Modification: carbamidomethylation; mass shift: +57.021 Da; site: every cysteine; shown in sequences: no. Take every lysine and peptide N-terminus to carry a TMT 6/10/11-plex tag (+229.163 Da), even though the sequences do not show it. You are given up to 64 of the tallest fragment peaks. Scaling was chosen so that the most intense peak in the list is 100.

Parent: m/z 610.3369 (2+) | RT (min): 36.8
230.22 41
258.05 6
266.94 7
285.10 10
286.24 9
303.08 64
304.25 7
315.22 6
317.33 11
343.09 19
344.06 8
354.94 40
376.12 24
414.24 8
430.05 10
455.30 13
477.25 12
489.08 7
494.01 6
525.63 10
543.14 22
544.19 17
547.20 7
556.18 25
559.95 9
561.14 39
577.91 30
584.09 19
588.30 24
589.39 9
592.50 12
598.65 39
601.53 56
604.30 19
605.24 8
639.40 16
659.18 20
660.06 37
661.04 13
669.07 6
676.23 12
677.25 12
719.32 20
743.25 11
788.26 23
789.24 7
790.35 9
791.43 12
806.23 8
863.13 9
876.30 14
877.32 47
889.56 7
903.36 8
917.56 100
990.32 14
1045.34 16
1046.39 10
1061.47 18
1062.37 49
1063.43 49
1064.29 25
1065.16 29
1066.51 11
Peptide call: SLMVQEQR
Match confidence: firm
Calculated monoisotopic mass: 1218.6593 Da
Mass error: -0.1 ppm
Explained intensity: 23%
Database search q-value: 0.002
Measured neutral mass: 1218.659 Da
Assignments:
303.08	y2
601.53	precursor-H2O²⁺
561.14	b3
788.26	b5
543.14	b3-H2O or y4-NH3
659.18	y5
1045.34	b7
1046.39	b7 isotope
285.10	y2-H2O
430.05	b2
790.35	y6
903.36	y7
789.24	b5 isotope

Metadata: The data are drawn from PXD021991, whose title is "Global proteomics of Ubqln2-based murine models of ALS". The study's record names Homo sapiens and Mus musculus. Recorded for this sample: material: hippocampus; tmt channels: Ubqln2 knockout and wild type littermates mixed; method: TMT10-plex SPS-MS3, Orbitrap Fusion; fraction: 6. The protease here was trypsin. Tandem mass spectra were obtained by CID. Fragment m/z values are accurate only to about 0.5.